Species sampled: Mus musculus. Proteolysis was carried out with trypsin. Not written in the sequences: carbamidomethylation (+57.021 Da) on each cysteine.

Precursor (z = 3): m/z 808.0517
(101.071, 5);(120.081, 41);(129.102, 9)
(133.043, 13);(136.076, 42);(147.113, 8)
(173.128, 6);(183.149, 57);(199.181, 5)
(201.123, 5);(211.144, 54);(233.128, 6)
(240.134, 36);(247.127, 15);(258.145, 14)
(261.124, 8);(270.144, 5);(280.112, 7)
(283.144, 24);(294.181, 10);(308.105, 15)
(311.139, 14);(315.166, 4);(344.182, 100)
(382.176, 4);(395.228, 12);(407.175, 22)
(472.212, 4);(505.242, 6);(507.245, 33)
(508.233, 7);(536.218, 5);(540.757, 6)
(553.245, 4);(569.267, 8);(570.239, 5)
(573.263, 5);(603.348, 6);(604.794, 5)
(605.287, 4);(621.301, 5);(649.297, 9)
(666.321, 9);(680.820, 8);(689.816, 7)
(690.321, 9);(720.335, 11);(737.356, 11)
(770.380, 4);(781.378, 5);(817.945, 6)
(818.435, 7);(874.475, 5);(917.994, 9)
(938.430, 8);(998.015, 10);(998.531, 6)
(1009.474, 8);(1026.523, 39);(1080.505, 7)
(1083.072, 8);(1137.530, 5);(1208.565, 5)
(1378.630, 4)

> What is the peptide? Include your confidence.
YFAGNLASGGAAGATSLCFVYPLD
P(correct): 99%

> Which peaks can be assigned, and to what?
mz,ion
120.081,imm. F
133.043,imm. C(cam)
136.076,imm. Y
173.128,internal SL-CO
183.149,internal PL-CO
201.123,internal SL
211.144,internal PL
233.128,internal YP-CO
247.127,y2
261.124,internal YP
280.112,internal CF-CO
283.144,a2
308.105,internal CF
311.139,b2
344.182,y3
382.176,b3
407.175,internal CFV
507.245,y4
536.218,b5-NH3
553.245,b5
570.239,internal CFVY
649.297,b6-NH3
666.321,b6
720.335,b7-NH3
737.356,b7
938.430,b10
1009.474,b11
1080.505,b12
1137.530,b13
1208.565,b14
1378.630,b16-H2O

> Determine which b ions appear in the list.
b2, b3, b5, b6, b7, b10, b11, b12, b13 and b14.

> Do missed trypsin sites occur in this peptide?
Count: 0.